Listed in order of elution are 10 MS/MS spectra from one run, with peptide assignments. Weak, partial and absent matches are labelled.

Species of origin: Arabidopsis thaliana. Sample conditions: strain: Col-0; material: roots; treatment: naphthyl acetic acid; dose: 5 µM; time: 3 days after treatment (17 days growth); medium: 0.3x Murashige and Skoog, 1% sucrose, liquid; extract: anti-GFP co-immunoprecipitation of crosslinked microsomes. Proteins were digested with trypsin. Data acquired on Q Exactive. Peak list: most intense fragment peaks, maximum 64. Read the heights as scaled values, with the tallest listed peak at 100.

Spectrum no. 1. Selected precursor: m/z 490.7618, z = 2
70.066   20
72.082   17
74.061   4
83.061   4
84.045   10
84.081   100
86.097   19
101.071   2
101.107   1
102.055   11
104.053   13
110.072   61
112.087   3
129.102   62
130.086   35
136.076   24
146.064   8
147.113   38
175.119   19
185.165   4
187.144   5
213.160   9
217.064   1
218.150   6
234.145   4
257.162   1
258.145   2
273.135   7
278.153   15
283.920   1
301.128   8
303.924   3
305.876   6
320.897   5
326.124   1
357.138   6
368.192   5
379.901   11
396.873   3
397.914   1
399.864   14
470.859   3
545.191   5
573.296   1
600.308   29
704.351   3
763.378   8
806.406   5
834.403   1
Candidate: TLRNDYAK
Confidence: 35%
Close rivals: other, probability 65%
Observed mass: 979.509 Da
Marked peaks:
y_1 147.113
y_2 218.150
b_5 600.308
b_6 763.378
b_7 834.403
y_1-H2O 129.102
y_1-NH3 130.086
a_1 74.061
a_2 187.144
imm. K-NH3 84.081
imm. L/I 86.097
imm. K 101.107
imm. R-NH3 112.087
imm. Y 136.076

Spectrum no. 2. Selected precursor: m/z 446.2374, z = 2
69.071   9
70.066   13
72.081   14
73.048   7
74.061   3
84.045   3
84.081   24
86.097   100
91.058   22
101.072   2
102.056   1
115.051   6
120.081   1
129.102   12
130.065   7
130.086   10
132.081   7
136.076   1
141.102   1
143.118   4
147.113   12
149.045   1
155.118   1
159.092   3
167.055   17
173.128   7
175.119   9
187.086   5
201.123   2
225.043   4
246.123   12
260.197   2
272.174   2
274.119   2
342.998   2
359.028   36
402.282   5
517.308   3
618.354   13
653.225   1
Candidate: SWTDVKR
Confidence: 60%
Close rivals: SWSERVK, probability 10%; other, probability 30%
More than one sequence is compatible with the scan.
Observed mass: 890.460 Da
Marked peaks under the best match:
y_1 175.119
y_3 402.282
y_4 517.308
y_5 618.354
b_2 274.119
a_2 246.123
imm. V 72.081
imm. T 74.061
imm. K-NH3 84.081
imm. W 159.092

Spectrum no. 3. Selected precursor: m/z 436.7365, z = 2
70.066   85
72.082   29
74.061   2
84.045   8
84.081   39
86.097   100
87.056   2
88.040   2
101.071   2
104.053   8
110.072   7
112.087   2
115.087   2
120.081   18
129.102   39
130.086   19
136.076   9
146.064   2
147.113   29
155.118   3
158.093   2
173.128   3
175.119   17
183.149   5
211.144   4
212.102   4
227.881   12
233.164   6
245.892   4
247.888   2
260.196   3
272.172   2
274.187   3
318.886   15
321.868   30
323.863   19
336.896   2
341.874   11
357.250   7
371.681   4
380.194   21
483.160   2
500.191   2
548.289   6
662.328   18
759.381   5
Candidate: LPNGC(cam)AIK
Confidence: 85%
Close rivals: other, probability 15%
Monoisotopic mass: 871.4586 Da | Precursor error: -0.1 ppm | Observed mass: 871.458 Da
Marked peaks:
y_1 147.113
y_2 260.196
y_5 548.289
y_6 662.328
y_7 759.381
y_7++ 380.194
b_2 211.144
y_1-H2O 129.102
y_1-NH3 130.086
y_7-NH3++ 371.681
a_2 183.149
internal PN 212.102
internal PNGC(cam)A 500.191
imm. P 70.066
imm. K-NH3 84.081
imm. L/I 86.097
imm. N 87.056

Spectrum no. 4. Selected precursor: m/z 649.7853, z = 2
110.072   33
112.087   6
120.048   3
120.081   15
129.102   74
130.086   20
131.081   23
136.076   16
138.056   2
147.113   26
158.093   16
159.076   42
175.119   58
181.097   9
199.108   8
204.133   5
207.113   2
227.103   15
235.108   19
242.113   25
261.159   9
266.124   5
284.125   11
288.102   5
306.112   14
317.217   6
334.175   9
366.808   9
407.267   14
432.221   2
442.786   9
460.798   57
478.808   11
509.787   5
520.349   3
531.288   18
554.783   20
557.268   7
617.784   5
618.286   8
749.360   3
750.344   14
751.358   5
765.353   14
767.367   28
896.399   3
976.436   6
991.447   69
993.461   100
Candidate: unidentified
Observed mass: 1297.556 Da

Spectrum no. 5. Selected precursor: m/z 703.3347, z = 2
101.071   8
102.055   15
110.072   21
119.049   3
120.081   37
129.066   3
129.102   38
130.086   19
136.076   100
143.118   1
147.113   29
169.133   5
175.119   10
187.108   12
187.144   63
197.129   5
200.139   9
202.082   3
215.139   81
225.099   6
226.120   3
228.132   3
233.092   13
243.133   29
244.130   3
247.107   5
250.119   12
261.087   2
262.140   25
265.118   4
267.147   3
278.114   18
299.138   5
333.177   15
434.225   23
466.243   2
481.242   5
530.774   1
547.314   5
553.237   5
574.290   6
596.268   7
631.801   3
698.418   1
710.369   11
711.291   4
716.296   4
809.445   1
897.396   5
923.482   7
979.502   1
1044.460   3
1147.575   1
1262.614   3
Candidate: unknown
Observed mass: 1404.655 Da

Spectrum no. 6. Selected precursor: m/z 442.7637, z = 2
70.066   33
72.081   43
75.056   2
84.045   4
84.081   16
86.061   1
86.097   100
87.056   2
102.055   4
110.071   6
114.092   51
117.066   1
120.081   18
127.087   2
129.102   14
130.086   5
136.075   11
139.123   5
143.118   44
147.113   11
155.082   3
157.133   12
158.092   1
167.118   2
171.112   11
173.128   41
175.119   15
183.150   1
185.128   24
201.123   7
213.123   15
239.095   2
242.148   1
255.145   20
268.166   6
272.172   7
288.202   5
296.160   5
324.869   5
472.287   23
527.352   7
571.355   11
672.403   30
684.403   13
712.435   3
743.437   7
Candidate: no peptide assigned
Observed mass: 883.513 Da

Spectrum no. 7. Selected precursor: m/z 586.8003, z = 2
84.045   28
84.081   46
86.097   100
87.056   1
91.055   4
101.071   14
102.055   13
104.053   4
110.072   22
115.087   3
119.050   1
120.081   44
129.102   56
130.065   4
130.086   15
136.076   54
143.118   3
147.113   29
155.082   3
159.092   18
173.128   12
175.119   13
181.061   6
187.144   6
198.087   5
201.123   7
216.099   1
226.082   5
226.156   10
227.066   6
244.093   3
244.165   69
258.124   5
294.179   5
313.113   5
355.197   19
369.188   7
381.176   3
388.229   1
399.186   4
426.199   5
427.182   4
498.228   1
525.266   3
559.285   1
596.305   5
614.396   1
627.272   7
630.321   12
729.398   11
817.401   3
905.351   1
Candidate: QDSLVAWEPK
Confidence: 95%
Monoisotopic mass: 1171.5873 Da | Precursor error: -1.1 ppm | Observed mass: 1171.586 Da
Marked peaks:
y_1 147.113
y_2 244.165
y_4 559.285
y_5 630.321
y_6 729.398
b_2 244.093
y_1-H2O 129.102
y_1-NH3 130.086
y_2-H2O 226.156
y_3-H2O 355.197
b_2-H2O 226.082
b_2-NH3 227.066
b_3-H2O 313.113
b_4-H2O 426.199
b_4-NH3 427.182
b_5-H2O 525.266
b_6-H2O 596.305
a_1 101.071
a_2 216.099
internal SL-CO 173.128
internal SL 201.123
internal AW 258.124
imm. E-H2O 84.045
imm. K-NH3 84.081
imm. L/I 86.097
imm. E 102.055
imm. W 159.092

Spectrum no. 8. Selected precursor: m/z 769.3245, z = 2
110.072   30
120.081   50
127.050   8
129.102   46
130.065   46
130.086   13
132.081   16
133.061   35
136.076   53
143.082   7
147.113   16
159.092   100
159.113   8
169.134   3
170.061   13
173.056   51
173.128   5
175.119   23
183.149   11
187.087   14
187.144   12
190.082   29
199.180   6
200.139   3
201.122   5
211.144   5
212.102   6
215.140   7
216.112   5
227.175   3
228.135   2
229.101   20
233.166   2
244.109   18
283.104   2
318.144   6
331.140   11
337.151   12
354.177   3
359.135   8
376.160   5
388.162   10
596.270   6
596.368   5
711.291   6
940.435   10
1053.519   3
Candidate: no confident match
Observed mass: 1536.634 Da

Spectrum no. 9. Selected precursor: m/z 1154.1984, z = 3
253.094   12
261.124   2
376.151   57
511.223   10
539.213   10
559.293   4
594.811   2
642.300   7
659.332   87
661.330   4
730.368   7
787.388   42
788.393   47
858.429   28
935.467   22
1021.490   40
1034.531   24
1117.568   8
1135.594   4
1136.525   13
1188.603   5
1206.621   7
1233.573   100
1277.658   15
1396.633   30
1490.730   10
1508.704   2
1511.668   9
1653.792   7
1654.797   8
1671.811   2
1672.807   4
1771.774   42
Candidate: unassigned
Observed mass: 3459.573 Da

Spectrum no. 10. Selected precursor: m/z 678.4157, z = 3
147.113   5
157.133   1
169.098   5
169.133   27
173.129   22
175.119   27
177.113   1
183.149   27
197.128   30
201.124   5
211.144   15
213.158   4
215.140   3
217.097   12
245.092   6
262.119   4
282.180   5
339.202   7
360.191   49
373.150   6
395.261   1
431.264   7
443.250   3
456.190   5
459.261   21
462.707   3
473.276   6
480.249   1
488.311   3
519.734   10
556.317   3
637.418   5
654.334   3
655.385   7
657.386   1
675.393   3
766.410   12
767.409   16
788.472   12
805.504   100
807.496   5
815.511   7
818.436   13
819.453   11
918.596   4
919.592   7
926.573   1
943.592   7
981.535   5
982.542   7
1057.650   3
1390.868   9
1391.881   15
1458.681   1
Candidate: ALPVYVPVYLIPALIVHR
Confidence: 75%
Close rivals: other, probability 25%
Observed mass: 2032.225 Da
Marked peaks:
y_1 175.119
y_5 637.418
y_7 805.504
y_8 918.596
y_12 1390.868
b_3 282.180
y_7-NH3 788.472
a_2 157.133
internal PVY 360.191
internal PVYV 459.261
internal LPVY 473.276
internal PVYVP 556.317
internal PVYVPV 655.385
y_12 13C 1391.881